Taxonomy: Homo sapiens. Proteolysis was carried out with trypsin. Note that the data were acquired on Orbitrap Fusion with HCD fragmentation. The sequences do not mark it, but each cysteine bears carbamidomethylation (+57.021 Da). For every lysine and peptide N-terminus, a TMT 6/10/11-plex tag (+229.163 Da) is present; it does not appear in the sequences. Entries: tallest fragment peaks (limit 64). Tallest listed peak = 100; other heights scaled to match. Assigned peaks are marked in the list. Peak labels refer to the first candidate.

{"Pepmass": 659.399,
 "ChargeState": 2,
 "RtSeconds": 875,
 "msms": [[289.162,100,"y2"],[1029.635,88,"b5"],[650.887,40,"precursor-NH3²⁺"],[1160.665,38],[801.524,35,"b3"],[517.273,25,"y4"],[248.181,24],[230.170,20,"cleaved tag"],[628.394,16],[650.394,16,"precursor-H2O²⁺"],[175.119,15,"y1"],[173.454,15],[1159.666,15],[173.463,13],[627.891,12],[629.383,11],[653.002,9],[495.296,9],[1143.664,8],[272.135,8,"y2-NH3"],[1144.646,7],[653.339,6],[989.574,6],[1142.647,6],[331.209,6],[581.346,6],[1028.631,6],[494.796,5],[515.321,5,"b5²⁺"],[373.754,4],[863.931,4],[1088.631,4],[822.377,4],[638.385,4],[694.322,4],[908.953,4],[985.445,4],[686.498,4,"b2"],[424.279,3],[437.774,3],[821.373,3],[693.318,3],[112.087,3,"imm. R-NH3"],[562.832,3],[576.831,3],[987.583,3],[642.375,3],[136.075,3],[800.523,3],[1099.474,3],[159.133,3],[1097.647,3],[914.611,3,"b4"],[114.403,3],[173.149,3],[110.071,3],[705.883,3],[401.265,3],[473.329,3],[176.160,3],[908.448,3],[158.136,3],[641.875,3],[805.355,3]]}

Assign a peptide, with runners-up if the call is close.
* VKDLDNR | 99%

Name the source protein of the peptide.
Dolichyl-diphosphooligosaccharide--protein glycosyltransferase subunit STT3A (STT3A, P46977), residues 694 to 700.

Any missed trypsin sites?
1 missed: after K2.